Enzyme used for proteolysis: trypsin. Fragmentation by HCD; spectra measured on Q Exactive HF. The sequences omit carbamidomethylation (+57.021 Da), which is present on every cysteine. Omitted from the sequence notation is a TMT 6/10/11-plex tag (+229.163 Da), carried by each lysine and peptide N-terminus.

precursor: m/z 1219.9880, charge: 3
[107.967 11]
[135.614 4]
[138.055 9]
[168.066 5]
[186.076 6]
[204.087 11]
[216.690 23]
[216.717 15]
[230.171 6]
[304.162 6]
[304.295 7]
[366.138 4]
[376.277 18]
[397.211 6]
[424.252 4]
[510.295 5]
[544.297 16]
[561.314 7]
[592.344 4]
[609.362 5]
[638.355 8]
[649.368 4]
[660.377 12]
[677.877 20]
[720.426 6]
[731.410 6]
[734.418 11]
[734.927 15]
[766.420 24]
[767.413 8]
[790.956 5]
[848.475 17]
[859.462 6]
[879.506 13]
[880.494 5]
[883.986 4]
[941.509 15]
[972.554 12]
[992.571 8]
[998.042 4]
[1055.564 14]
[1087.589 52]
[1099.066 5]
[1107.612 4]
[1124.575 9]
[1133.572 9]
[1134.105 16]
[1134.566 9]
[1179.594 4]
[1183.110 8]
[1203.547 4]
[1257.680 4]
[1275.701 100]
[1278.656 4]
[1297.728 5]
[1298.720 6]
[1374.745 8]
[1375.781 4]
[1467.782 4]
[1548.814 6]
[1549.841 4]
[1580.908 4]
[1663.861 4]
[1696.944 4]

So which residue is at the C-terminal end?
Lysine, written K.

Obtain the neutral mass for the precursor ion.
3656.942 Da, where the mass equals 3 times (m/z − 1.00728).

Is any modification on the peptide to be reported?
None.

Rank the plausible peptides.
GHHVAQLDPLGILDADLDSSVPADIISSTDK [99%]

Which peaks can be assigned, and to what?
1275.701 is y10; 1087.589 is b8; 766.420 is y5; 677.877 is b11^2+; 376.277 is y1; 848.475 is b14^2+; 544.297 is b8^2+; 941.509 is b16^2+; 1055.564 is b18^2+; 879.506 is y6; 972.554 is b7; 660.377 is b4; 734.418 is b12^2+; 1133.572 is b20-H2O^2+; 638.355 is y10^2+; 1183.110 is b21-H2O^2+; 992.571 is y7; 1374.745 is y11; 561.314 is b3; 397.211 is internal PADI; 1548.814 is y13; 731.410 is b5; 859.462 is b6; 230.171 is whole tag; 1298.720 is b10 iso1; 609.362 is internal PLGILD; 1297.728 is b10; 1099.066 is b19^2+; 790.956 is b13^2+; 510.295 is internal PADII; 1107.612 is y8; 998.042 is b17^2+; 1580.908 is b13; 883.986 is b15^2+; 592.344 is y3; 649.368 is b10^2+; 1257.680 is y10-H2O; 1663.861 is y14; 424.252 is b2

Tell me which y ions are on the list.
y1, y3, y5, y6, y7, y8, y10, y11, y13 and y14.

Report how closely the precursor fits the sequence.
Theoretical m/z = 1219.9840, thus error = +3.2 ppm.